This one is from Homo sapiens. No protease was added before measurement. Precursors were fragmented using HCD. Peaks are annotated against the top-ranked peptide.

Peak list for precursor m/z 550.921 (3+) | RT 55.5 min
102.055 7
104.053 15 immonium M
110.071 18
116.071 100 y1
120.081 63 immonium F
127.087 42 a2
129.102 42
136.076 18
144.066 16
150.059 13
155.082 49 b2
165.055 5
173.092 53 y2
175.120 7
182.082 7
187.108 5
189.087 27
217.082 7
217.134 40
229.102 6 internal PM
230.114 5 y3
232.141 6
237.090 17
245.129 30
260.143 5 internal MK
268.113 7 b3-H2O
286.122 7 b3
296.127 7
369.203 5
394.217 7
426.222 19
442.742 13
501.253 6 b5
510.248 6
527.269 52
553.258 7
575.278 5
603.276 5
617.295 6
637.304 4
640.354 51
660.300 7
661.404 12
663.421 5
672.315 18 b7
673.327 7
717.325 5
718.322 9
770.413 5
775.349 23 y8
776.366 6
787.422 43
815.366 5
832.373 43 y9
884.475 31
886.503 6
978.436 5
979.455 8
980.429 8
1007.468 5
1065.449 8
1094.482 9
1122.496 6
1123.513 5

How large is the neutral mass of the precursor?
In daltons, 1649.741, from (m/z − 1.00728) × 3.

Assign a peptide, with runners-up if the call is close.
GPMKSGNFGGSRNMGGP, probability 99%

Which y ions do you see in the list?
y1, y2, y3, y8 and y9.

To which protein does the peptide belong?
Heterogeneous nuclear ribonucleoproteins A2/B1 (HNRNPA2B1, P22626), residues 314 to 330.

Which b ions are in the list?
b2, b3, b5 and b7.